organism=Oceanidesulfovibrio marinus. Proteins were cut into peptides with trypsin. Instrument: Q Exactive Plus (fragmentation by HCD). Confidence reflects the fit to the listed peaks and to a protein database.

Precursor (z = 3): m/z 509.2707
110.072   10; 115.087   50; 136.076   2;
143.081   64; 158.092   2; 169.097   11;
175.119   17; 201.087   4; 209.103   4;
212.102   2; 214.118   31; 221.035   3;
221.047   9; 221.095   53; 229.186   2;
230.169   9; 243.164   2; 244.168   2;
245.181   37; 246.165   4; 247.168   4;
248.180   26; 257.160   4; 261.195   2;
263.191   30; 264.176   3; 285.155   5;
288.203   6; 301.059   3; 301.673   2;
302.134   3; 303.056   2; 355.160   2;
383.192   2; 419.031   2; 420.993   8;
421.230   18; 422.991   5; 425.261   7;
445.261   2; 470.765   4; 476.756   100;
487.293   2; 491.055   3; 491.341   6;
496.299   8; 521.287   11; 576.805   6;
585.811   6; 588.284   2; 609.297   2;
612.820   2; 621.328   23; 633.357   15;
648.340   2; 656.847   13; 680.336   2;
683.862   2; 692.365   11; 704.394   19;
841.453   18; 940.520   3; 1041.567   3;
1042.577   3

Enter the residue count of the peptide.
15 residues in total.

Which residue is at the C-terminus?
R, arginine.

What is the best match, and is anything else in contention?
* AAAAAETVHAHAHLR, 0.99

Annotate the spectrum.
110.072 imm H; 115.087 a2; 143.081 b2; 158.092 y1-NH3; 175.119 y1; 201.087 internal AE; 209.103 internal HA; 214.118 b3; 257.160 a4; 285.155 b4; 288.203 y2; 302.134 internal AET; 421.230 y7(2+); 425.261 y3; 470.765 y8(2+); 496.299 y4; 521.287 y9(2+); 576.805 y10-H2O(2+); 585.811 y10(2+); 612.820 y11-NH3(2+); 621.328 y11(2+); 633.357 y5; 656.847 y12(2+); 692.365 y13(2+); 704.394 y6; 841.453 y7; 940.520 y8; 1041.567 y9; 1042.577 y9 isotope

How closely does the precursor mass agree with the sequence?
Compared with the calculated m/z (509.2709), the error amounts to -0.4 ppm.

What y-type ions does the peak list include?
y1, y2, y3, y4, y5, y6, y7, y8, y9, y10, y11, y12 and y13.

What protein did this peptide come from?
Rubrerythrin family protein (DQK91_17010, A0A6P1ZDZ5), residues 43 to 57.

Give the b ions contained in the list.
b2, b3 and b4.